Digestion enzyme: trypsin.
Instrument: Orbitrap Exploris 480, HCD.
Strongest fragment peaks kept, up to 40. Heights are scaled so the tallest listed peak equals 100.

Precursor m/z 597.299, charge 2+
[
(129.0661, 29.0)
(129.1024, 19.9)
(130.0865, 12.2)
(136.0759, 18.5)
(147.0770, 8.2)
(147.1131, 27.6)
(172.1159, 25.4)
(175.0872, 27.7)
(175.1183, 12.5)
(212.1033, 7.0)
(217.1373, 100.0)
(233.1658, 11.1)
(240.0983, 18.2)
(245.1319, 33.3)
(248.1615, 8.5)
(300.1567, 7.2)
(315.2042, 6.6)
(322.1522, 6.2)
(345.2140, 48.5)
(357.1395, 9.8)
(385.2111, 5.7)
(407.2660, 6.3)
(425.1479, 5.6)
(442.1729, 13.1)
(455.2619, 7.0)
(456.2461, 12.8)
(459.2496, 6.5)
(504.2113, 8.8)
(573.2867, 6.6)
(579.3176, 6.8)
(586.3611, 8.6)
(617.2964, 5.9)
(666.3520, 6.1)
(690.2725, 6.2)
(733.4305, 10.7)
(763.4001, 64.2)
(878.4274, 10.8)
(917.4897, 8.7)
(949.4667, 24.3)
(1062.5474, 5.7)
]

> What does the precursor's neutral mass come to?
Result 1192.583 Da; calc: (m/z − 1.00728) × 2.

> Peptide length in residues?
Residue count: 11.

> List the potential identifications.
MLADPSGN(+0.98)FIK (0.95)

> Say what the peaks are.
217.1373,a2+
763.4001,y7+
245.1319,b2+
147.1131,y1+
949.4667,y9+
129.1024,y1-H2O+
130.0865,y1-NH3+
878.4274,y8+
357.1395,internal DPSG
504.2113,internal PSGN(+0.98)F
300.1567,internal LAD
579.3176,y5+
407.2660,y3+
666.3520,y6+
617.2964,internal PSGN(+0.98)FI
1062.5474,y10+